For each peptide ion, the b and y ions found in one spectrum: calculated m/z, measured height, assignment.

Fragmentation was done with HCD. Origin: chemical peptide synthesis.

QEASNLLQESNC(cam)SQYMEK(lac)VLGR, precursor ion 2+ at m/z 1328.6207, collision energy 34
175.119 48 y1
232.140 85 y2
258.108 45 b2
329.146 32 b3
345.224 100 y3
444.293 64 y4
644.409 76 y5
756.389 13 b7
773.452 48 y6
904.492 58 y7
1067.555 43 y8
1195.614 37 y9
1282.646 40 y10

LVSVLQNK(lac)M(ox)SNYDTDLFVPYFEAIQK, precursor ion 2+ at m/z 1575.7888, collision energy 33
147.113 7 y1
213.160 7 b2
275.171 9 y2
300.192 17 b3
388.255 15 y3
399.260 9 b4
459.293 14 y4
588.335 12 y5
735.404 14 y6
995.520 100 y8
1094.588 13 y9
1241.656 9 y10

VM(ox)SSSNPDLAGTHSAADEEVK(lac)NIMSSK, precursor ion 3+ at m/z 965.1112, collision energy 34
147.113 95 y1
234.145 58 y2
247.111 100 b2
321.177 62 y3
452.217 61 y4
879.460 56 y7
1136.542 48 y21^2
1324.111 38 y25^2
1330.594 90 b25^2
1351.641 84 y11

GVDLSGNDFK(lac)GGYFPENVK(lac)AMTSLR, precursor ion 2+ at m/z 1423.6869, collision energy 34
157.097 4 b2
175.119 20 y1
272.124 19 b3
288.203 5 y2
375.235 14 y3
472.240 5 b5
476.283 17 y4
607.323 17 y5
678.360 28 y6
878.476 34 y7
905.400 5 b9
977.545 10 y8
1091.588 15 y9
1317.683 100 y11
1464.752 35 y12
1627.815 7 y13
1684.836 13 y14
1741.858 33 y15

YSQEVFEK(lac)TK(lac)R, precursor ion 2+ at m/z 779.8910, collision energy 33
175.119 56 y1
251.103 6 b2
375.235 6 y2
379.161 7 b3
476.283 18 y3
476.759 4 y6^2
508.204 11 b4
676.399 29 y4
805.441 36 y5
952.510 100 y6
1051.578 49 y7
1180.621 47 y8
1308.679 9 y9
1395.711 6 y10

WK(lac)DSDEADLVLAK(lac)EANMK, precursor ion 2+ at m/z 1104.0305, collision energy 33
147.113 30 y1
278.153 27 y2
387.203 63 b2
392.196 40 y3
463.233 83 y4
502.230 23 b3
592.276 57 y5
792.392 78 y6
863.429 69 y7
976.513 100 y8
1019.395 15 b8
1075.582 54 y9
1188.666 27 y10
1303.693 24 y11
1374.730 25 y12
1820.858 24 y16

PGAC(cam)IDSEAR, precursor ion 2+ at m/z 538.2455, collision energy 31
155.081 73 b2
175.119 21 y1
226.119 48 b3
246.156 40 y2
345.674 1 y6^2
375.199 2 y3
386.149 22 b4
425.690 8 y7^2
461.208 1 y8^2
462.231 41 y4
499.233 8 b5
577.258 49 y5
614.260 9 b6
690.342 45 y6
701.292 1 b7
830.335 4 b8
850.372 46 y7
901.372 1 b9
921.409 43 y8
978.431 100 y9

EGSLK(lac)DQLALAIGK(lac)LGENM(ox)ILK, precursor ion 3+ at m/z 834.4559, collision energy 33
147.113 100 y1
187.071 15 b2
260.197 37 y2
373.281 22 y3
387.187 29 b4
467.257 22 y8^2
820.423 73 y7
933.507 39 y8
943.473 29 b8
1014.510 100 b9
1121.585 59 b20^2
1190.645 45 y10
1198.631 25 b11

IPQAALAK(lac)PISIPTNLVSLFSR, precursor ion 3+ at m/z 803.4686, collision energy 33
175.119 3 y1
211.144 6 b2
262.151 2 y2
339.203 2 b3
409.219 2 y3
410.240 4 b4
433.261 7 b8^2
481.277 15 b5
481.787 5 b9^2
567.319 6 y10^2
594.361 7 b6
609.336 18 y5
665.398 16 b7
708.404 17 y6
794.459 2 b15^2
821.488 6 y7
865.514 42 b8
935.531 11 y8
1036.579 9 y9
1133.631 100 y10
1246.715 7 y11
1333.747 14 y12
1446.832 2 y13
1543.884 3 y14

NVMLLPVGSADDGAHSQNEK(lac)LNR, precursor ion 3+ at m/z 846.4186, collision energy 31
175.119 11 y1
214.119 51 b2
289.162 4 y2
345.159 64 b3
402.246 5 y3
458.243 37 b4
487.257 1 y7^2
571.327 7 b5
599.302 4 y9^2
602.362 5 y4
634.821 1 y10^2
663.331 5 y11^2
668.380 1 b6
720.845 5 y12^2
731.405 2 y5
778.358 4 y13^2
813.877 3 y14^2
845.448 4 y6
857.393 4 y15^2
885.904 24 y16^2
935.438 5 y17^2
973.506 5 y7
983.964 100 y18^2
1040.506 20 y19^2
1060.538 15 y8
1097.048 3 y20^2
1097.566 6 b11
1162.569 4 y21^2
1197.597 9 y9
1268.634 2 y10
1325.656 10 y11
1440.683 4 y12
1555.710 3 y13
1626.747 1 y14
1713.779 1 y15
1770.800 1 y16
1869.869 1 y17
1966.921 1 y18

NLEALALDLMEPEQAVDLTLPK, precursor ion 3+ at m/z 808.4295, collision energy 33
147.113 11 y1
228.134 47 b2
244.166 91 y2
357.177 33 b3
357.250 19 y3
428.214 42 b4
458.297 16 y4
541.298 30 b5
571.381 18 y5
605.838 42 y11^2
612.335 35 b6
686.408 30 y6
725.419 12 b7
785.477 35 y7
792.421 5 y14^2
840.446 44 b8
856.514 40 y8
953.530 19 b9
984.572 27 y9
1084.571 4 b10
1098.577 3 y20^2
1113.615 15 y10
1210.668 100 y11
1339.710 9 y12
1470.751 7 y13
1583.835 1 y14
1698.862 2 y15

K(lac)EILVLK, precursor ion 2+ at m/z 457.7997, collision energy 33
147.113 100 y1
260.197 45 y2
330.166 30 b2
359.265 21 y3
443.250 48 b3
472.349 9 y4
556.334 16 b4
585.433 28 y5
655.403 5 b5
714.476 25 y6

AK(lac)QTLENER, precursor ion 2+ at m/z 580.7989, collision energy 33
175.119 10 y1
272.160 41 b2
304.162 3 y2
330.669 1 y5^2
400.219 6 b3
418.204 14 y3
445.222 1 y7^2
501.267 2 b4
545.280 3 y8^2
547.247 20 y4
614.351 1 b5
660.331 22 y5
761.379 63 y6
889.437 100 y7
1089.553 1 y8